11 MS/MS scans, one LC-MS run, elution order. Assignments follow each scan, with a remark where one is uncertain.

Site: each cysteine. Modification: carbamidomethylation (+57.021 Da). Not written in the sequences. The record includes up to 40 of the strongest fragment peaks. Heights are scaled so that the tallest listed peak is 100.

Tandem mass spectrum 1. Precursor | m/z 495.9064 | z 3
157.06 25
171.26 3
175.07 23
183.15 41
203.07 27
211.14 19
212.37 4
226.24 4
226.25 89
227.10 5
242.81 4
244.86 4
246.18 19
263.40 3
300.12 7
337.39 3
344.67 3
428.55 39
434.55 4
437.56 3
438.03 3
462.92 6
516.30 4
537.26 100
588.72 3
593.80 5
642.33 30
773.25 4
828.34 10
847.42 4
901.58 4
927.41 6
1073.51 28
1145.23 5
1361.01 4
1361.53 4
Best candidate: SDPIPEKNDEDVK
Match confidence: 0.90
Also possible: none close
Annotated peaks:
157.06 25 ?
171.26 3 ?
175.07 23 a2
183.15 41 internal PI-28
203.07 27 b2
211.14 19 internal PI
212.37 4 ?
226.24 4 ?
226.25 89 ?
227.10 5 internal PE
242.81 4 ?
244.86 4 ?
246.18 19 y2
263.40 3 ?
300.12 7 b3
337.39 3 ?
344.67 3 ?
428.55 39 y11^3
434.55 4 ?
437.56 3 ?
438.03 3 ?
462.92 6 ?
516.30 4 ?
537.26 100 y9^2
588.72 3 ?
593.80 5 y10^2
642.33 30 y11^2
773.25 4 ?
828.34 10 ?
847.42 4 y7
901.58 4 ?
927.41 6 ?
1073.51 28 y9
1145.23 5 ?
1361.01 4 ?
1361.53 4 ?

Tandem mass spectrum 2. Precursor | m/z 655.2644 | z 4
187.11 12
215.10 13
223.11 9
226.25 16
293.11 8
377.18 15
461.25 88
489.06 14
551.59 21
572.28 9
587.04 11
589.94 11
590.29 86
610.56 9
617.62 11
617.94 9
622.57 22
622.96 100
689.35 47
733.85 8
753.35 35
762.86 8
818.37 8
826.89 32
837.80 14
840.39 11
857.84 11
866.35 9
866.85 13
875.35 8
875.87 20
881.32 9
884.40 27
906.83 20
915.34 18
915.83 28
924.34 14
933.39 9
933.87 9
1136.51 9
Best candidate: QQFFEHHHSSSGSDS[+79.9663]SYEGQTR
Match confidence: 0.15
Also possible: QQFFEHHHS[+79.9663]SSGSDSSYEGQTR (0.10); QQFFEHHHSS[+79.9663]SGSDSSYEGQTR (0.10); QQFFEHHHSSS[+79.9663]GSDSSYEGQTR (0.10); anything else (0.55)
Annotated peaks (top candidate):
187.11 12 ?
215.10 13 ?
223.11 9 ?
226.25 16 ?
293.11 8 ?
377.18 15 y6^2
461.25 88 y4
489.06 14 ?
551.59 21 ?
572.28 9 y5-18
587.04 11 ?
589.94 11 ?
590.29 86 y5
610.56 9 ?
617.62 11 ?
617.94 9 ?
622.57 22 b16^3
622.96 100 ?
689.35 47 ?
733.85 8 ?
753.35 35 y6
762.86 8 ?
818.37 8 ?
826.89 32 ?
837.80 14 ?
840.39 11 y7
857.84 11 ?
866.35 9 ?
866.85 13 ?
875.35 8 ?
875.87 20 ?
881.32 9 b15-17^2
884.40 27 ?
906.83 20 ?
915.34 18 ?
915.83 28 ?
924.34 14 b16-18^2
933.39 9 ?
933.87 9 ?
1136.51 9 ?

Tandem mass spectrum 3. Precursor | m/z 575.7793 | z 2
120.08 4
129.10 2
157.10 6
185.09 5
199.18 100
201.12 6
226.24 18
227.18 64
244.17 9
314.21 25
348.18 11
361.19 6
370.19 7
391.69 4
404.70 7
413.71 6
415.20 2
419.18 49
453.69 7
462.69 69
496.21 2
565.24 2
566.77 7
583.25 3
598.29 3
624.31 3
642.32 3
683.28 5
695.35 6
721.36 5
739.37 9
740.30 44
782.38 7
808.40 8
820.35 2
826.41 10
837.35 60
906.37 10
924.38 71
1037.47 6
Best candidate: IISPGGNTS[+79.9663]PK
Match confidence: 0.85
Also possible: IISPGGNT[+79.9663]SPK (0.10)
Annotated peaks (top candidate):
120.08 4 ?
129.10 2 y1-18
157.10 6 internal SP-28
185.09 5 internal SP
199.18 100 a2
201.12 6 internal IS
226.24 18 ?
227.18 64 b2
244.17 9 y2
314.21 25 b3
348.18 11 ?
361.19 6 ?
370.19 7 y8-98^2
391.69 4 ?
404.70 7 ?
413.71 6 y9-98^2
415.20 2 ?
419.18 49 y8^2
453.69 7 y9-18^2
462.69 69 y9^2
496.21 2 ?
565.24 2 ?
566.77 7 prec-18^2
583.25 3 ?
598.29 3 ?
624.31 3 ?
642.32 3 y7-98
683.28 5 y6
695.35 6 ?
721.36 5 ?
739.37 9 y8-98
740.30 44 y7
782.38 7 ?
808.40 8 ?
820.35 2 ?
826.41 10 y9-98
837.35 60 y8
906.37 10 y9-18
924.38 71 y9
1037.47 6 y10

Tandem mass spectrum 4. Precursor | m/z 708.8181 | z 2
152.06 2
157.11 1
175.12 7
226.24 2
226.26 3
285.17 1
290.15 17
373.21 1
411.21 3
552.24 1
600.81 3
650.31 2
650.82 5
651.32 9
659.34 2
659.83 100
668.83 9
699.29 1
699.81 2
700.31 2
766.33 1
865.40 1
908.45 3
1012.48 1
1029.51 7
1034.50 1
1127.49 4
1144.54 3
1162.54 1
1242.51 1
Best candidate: RQGS[+79.9663]SGIVFDDR
Match confidence: 0.95
Also possible: RQGSS[+79.9663]GIVFDDR (0.05)
Annotated peaks (top candidate):
152.06 2 ?
157.11 1 y1-18
175.12 7 y1
226.24 2 ?
226.26 3 ?
285.17 1 b2
290.15 17 y2
373.21 1 ?
411.21 3 y7^2
552.24 1 y4
600.81 3 ?
650.31 2 ?
650.82 5 ?
651.32 9 y5
659.34 2 ?
659.83 100 prec-98^2
668.83 9 ?
699.29 1 ?
699.81 2 prec-18^2
700.31 2 prec-17^2
766.33 1 b7
865.40 1 b8
908.45 3 y8
1012.48 1 ?
1029.51 7 b10-98
1034.50 1 y10-98
1127.49 4 b10
1144.54 3 b11-98
1162.54 1 y11-98
1242.51 1 b11

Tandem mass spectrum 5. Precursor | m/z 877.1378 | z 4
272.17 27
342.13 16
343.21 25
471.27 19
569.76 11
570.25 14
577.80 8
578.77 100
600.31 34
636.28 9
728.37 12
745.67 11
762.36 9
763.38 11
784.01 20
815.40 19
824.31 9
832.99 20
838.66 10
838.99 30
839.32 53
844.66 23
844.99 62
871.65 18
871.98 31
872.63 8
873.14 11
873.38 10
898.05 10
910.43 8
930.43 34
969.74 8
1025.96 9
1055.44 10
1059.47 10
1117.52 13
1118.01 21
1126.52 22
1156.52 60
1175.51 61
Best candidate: KKPDKDVDDLSQSS[+79.9663]PVDDNADPEDSQEQAPR
Match confidence: 0.55
Also possible: KKPDKDVDDLS[+79.9663]QSSPVDDNADPEDSQEQAPR (0.20); KKPDKDVDDLSQS[+79.9663]SPVDDNADPEDSQEQAPR (0.15)
Annotated peaks (top candidate):
272.17 27 y2
342.13 16 internal DPE
343.21 25 y3
471.27 19 y4
569.76 11 y10-18^2
570.25 14 y10-17^2
577.80 8 b10^2
578.77 100 y10^2
600.31 34 y5
636.28 9 y11^2
728.37 12 y6
745.67 11 b20^3
762.36 9 ?
763.38 11 b14-98^2
784.01 20 b21^3
815.40 19 y7
824.31 9 ?
832.99 20 ?
838.66 10 ?
838.99 30 ?
839.32 53 ?
844.66 23 ?
844.99 62 ?
871.65 18 ?
871.98 31 ?
872.63 8 prec-18^4
873.14 11 ?
873.38 10 ?
898.05 10 ?
910.43 8 b16^2
930.43 34 y8
969.74 8 ?
1025.96 9 ?
1055.44 10 ?
1059.47 10 y9
1117.52 13 ?
1118.01 21 b20^2
1126.52 22 b21-98^2
1156.52 60 y10
1175.51 61 b21^2

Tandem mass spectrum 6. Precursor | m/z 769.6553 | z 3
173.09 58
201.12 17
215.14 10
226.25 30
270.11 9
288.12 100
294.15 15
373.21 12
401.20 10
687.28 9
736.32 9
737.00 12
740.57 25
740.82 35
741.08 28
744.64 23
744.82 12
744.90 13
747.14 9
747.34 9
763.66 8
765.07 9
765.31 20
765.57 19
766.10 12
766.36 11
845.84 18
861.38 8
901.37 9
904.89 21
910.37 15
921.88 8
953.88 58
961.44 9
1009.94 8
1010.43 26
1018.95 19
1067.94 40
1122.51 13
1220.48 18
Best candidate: TADLSETMTHPSSSSNS[+79.9663]SIM[+15.9949]K
Match confidence: 0.20
Also possible: TADLSETMTHPSSS[+79.9663]SNSSIM[+15.9949]K (0.15); TADLSETMTHPSSSS[+79.9663]NSSIM[+15.9949]K (0.15); TADLSETMTHPSS[+79.9663]SSNSSIM[+15.9949]K (0.15); anything else (0.35)
Annotated peaks (top candidate):
173.09 58 b2
201.12 17 internal LS
215.14 10 ?
226.25 30 ?
270.11 9 b3-18
288.12 100 b3
294.15 15 y2
373.21 12 a4
401.20 10 b4
687.28 9 ?
736.32 9 ?
737.00 12 prec-98^3
740.57 25 ?
740.82 35 ?
741.08 28 ?
744.64 23 ?
744.82 12 ?
744.90 13 ?
747.14 9 ?
747.34 9 ?
763.66 8 prec-18^3
765.07 9 ?
765.31 20 ?
765.57 19 ?
766.10 12 ?
766.36 11 ?
845.84 18 y15^2
861.38 8 y16-98^2
901.37 9 y16-18^2
904.89 21 y17-98^2
910.37 15 y16^2
921.88 8 y17-64^2
953.88 58 y17^2
961.44 9 y18-98^2
1009.94 8 ?
1010.43 26 y18^2
1018.95 19 y19-98^2
1067.94 40 y19^2
1122.51 13 y11-98
1220.48 18 y11

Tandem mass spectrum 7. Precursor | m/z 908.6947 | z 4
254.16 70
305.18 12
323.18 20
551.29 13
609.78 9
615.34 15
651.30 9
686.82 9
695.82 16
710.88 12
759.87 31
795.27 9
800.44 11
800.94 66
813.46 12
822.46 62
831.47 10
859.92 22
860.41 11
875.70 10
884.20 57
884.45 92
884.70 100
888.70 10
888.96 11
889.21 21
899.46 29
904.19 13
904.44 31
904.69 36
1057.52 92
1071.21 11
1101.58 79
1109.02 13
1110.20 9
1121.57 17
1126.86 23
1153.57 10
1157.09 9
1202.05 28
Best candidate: RPS[+79.9663]PAKDASVETAKPDAAASGEGEKPVAVTEAEGTK
Match confidence: 0.80
Also possible: RPSPAKDAS[+79.9663]VETAKPDAAASGEGEKPVAVTEAEGTK (0.10)
Annotated peaks (top candidate):
254.16 70 b2
305.18 12 y3
323.18 20 b3-98
551.29 13 y11^2
609.78 9 b11^2
615.34 15 y12^2
651.30 9 b12-18^2
686.82 9 b13-18^2
695.82 16 b13^2
710.88 12 b14-98^2
759.87 31 b14^2
795.27 9 ?
800.44 11 ?
800.94 66 ?
813.46 12 ?
822.46 62 ?
831.47 10 ?
859.92 22 ?
860.41 11 ?
875.70 10 ?
884.20 57 prec-98^4
884.45 92 prec-98^4 13C
884.70 100 prec-98^4 13C2
888.70 10 ?
888.96 11 ?
889.21 21 ?
899.46 29 ?
904.19 13 prec-18^4
904.44 31 prec-17^4
904.69 36 prec-17^4 13C
1057.52 92 y22^2
1071.21 11 y33^3
1101.58 79 y11
1109.02 13 b22^2
1110.20 9 ?
1121.57 17 y23^2
1126.86 23 y34^3
1153.57 10 ?
1157.09 9 y24^2
1202.05 28 b24^2

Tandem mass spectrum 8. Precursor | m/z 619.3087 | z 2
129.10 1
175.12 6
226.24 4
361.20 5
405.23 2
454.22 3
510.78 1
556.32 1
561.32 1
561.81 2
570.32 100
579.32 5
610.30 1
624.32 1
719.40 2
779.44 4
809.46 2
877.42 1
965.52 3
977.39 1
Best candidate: FGRPPS[+79.9663]LIDR
Match confidence: 0.90
Also possible: none close
Annotated peaks:
129.10 1 ?
175.12 6 y1
226.24 4 ?
361.20 5 b3
405.23 2 ?
454.22 3 ?
510.78 1 ?
556.32 1 ?
561.32 1 ?
561.81 2 ?
570.32 100 prec-98^2
579.32 5 ?
610.30 1 prec-18^2
624.32 1 b6-98
719.40 2 ?
779.44 4 y7-98
809.46 2 ?
877.42 1 y7
965.52 3 b9-98
977.39 1 ?

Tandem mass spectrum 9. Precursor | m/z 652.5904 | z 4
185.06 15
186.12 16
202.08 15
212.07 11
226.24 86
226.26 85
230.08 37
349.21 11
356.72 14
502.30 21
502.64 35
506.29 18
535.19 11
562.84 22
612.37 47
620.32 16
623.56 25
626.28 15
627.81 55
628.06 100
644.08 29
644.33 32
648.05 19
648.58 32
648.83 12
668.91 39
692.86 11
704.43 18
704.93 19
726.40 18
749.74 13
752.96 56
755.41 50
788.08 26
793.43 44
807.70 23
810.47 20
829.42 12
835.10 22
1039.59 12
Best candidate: DNNSNNNSKDPALVIPLREPIMR
Match confidence: 0.90
Also possible: none close
Annotated peaks:
185.06 15 ?
186.12 16 ?
202.08 15 a2
212.07 11 b2-18
226.24 86 ?
226.26 85 ?
230.08 37 b2
349.21 11 ?
356.72 14 ?
502.30 21 y13^3
502.64 35 y13^3 13C
506.29 18 y8^2
535.19 11 ?
562.84 22 y9^2
612.37 47 y10^2
620.32 16 ?
623.56 25 ?
626.28 15 ?
627.81 55 ?
628.06 100 ?
644.08 29 ?
644.33 32 ?
648.05 19 ?
648.58 32 ?
648.83 12 ?
668.91 39 y11^2
692.86 11 ?
704.43 18 y12^2
704.93 19 y12^2 13C
726.40 18 y19^3
749.74 13 ?
752.96 56 y13^2
755.41 50 y20^3
788.08 26 ?
793.43 44 y21^3
807.70 23 ?
810.47 20 y14^2
829.42 12 ?
835.10 22 ?
1039.59 12 ?

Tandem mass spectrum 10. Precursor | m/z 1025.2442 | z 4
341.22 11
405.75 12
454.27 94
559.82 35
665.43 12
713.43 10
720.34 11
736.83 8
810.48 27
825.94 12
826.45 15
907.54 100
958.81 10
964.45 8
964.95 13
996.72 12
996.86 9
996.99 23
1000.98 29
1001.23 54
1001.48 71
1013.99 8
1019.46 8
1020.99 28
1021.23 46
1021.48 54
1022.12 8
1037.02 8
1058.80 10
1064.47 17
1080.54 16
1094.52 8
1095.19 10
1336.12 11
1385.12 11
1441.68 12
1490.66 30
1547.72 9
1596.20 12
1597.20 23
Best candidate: VKSINFHLYNS[+79.9663]PSPESEIHYSGSDPNPNPPPSLLQR
Match confidence: 0.30
Also possible: VKSINFHLYNSPS[+79.9663]PESEIHYSGSDPNPNPPPSLLQR (0.20); anything else (0.50)
Annotated peaks (top candidate):
341.22 11 ?
405.75 12 y7^2
454.27 94 y8^2
559.82 35 y10^2
665.43 12 ?
713.43 10 y6
720.34 11 ?
736.83 8 ?
810.48 27 y7
825.94 12 ?
826.45 15 b7
907.54 100 y8
958.81 10 ?
964.45 8 ?
964.95 13 ?
996.72 12 ?
996.86 9 ?
996.99 23 ?
1000.98 29 ?
1001.23 54 ?
1001.48 71 ?
1013.99 8 ?
1019.46 8 ?
1020.99 28 prec-17^4
1021.23 46 prec-17^4 13C
1021.48 54 prec-17^4 13C2
1022.12 8 ?
1037.02 8 ?
1058.80 10 ?
1064.47 17 b28^3
1080.54 16 ?
1094.52 8 ?
1095.19 10 ?
1336.12 11 b24-98^2
1385.12 11 b24^2
1441.68 12 b26-98^2
1490.66 30 b26^2
1547.72 9 ?
1596.20 12 b28^2
1597.20 23 ?

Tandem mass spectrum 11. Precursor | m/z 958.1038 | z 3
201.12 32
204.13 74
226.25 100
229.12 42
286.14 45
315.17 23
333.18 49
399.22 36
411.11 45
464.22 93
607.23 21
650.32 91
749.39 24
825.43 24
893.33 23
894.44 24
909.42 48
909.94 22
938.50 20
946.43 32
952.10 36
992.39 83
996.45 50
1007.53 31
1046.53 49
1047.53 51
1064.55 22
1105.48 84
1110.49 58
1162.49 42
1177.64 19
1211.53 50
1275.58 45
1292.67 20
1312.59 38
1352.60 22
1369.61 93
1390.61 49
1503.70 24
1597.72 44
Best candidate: KLDSY[+79.9663]MSSGLLDQYQAM[+15.9949]PLAPYER
Match confidence: 0.60
Also possible: anything else (0.40)
Annotated peaks:
201.12 32 ?
204.13 74 ?
226.25 100 ?
229.12 42 ?
286.14 45 ?
315.17 23 ?
333.18 49 ?
399.22 36 internal GLLD
411.11 45 ?
464.22 93 ?
607.23 21 ?
650.32 91 ?
749.39 24 ?
825.43 24 ?
893.33 23 ?
894.44 24 ?
909.42 48 ?
909.94 22 ?
938.50 20 ?
946.43 32 ?
952.10 36 prec-18^3
992.39 83 b8
996.45 50 ?
1007.53 31 ?
1046.53 49 ?
1047.53 51 ?
1064.55 22 ?
1105.48 84 ?
1110.49 58 b19-18^2
1162.49 42 b10
1177.64 19 ?
1211.53 50 ?
1275.58 45 b11
1292.67 20 ?
1312.59 38 ?
1352.60 22 ?
1369.61 93 ?
1390.61 49 b12
1503.70 24 ?
1597.72 44 y13

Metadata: The sample originates from Arabidopsis thaliana. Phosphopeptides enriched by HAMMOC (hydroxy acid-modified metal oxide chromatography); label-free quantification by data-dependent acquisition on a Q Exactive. Sample details: strain: Col-0; genotype: wild type; material: root; treatment: abscisic acid (ABA); dose: 50 µM; time: 0 min; extract: phosphopeptide enrichment (HAMMOC). The digest was prepared with trypsin. Instrument: Q Exactive (fragmentation by HCD).